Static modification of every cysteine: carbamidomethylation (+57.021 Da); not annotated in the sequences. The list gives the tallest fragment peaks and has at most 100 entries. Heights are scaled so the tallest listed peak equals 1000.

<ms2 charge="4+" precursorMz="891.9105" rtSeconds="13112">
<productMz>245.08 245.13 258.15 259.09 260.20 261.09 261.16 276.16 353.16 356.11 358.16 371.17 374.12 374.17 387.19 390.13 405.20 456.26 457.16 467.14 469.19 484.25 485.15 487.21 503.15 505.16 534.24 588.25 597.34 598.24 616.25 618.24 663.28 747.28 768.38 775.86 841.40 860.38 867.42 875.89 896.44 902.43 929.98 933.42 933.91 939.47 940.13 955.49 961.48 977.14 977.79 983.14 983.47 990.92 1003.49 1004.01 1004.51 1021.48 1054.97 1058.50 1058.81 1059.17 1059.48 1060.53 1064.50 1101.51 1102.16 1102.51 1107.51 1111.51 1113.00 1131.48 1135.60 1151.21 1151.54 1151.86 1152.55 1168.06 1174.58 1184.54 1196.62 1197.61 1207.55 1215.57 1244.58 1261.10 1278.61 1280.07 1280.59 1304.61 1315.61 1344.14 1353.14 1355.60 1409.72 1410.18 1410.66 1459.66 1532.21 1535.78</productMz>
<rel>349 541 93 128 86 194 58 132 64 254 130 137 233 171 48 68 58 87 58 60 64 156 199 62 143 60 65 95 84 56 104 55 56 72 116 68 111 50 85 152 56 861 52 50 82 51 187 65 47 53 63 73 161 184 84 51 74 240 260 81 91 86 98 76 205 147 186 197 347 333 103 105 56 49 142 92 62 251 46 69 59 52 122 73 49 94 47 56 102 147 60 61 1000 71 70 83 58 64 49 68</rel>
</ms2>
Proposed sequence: LMEEDELPSWIIKDDAEVERLTCEEEEEK
Confidence: high, 99%
Error: -1.2 ppm; Matched intensity: 65%; Backbone bonds with an ion: 20 of 28; Neutral mass: 3563.613 Da; Order not fixed by the main ion series: A16-E17, V18-E24, E28-K29
Marked peaks: 1353.14 y22²⁺, 902.43 y22³⁺, 245.13 b2, 245.08 internal ED, 1107.51 y27³⁺, 1111.51 y18²⁺, 1054.97 y17²⁺, 356.11 internal EED-H2O, 1168.06 y19²⁺, 1021.48 y25³⁺, 374.12 internal EED, 1064.50 y26³⁺, 1102.51 y18-H2O²⁺, 261.09 internal ME, 940.13 y23³⁺, 990.92 y16²⁺, 374.17 b3, 983.47 y24³⁺ 13C, 484.25 internal LPSW, 875.89 y14²⁺, 1304.61 y21²⁺, 1151.54 y28³⁺ 13C, 371.17 internal PSW, 276.16 y2, 358.16 internal DEL, 259.09 internal EE, 1261.10 y20²⁺, 258.15 y2-H2O, 597.34 internal PSWII, 983.14 y24³⁺, 747.28 b6, 390.13 internal MEE, 775.86 y12²⁺, 534.24 y4, 353.16 internal PSW-H2O, 1344.14 y22-H2O²⁺, 505.16 internal MEED, 405.20 y3, 663.28 y5, 618.24 b5, 933.42 y15²⁺, 860.38 b7, 1151.21 y28³⁺, 387.19 y3-H2O

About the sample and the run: Sample origin: Homo sapiens. Experimental condition: material: high-grade serous ovarian tumour tissue; clinical group: high-grade serous ovarian cancer. Proteins were proteolysed with trypsin. Fragmentation was done with HCD.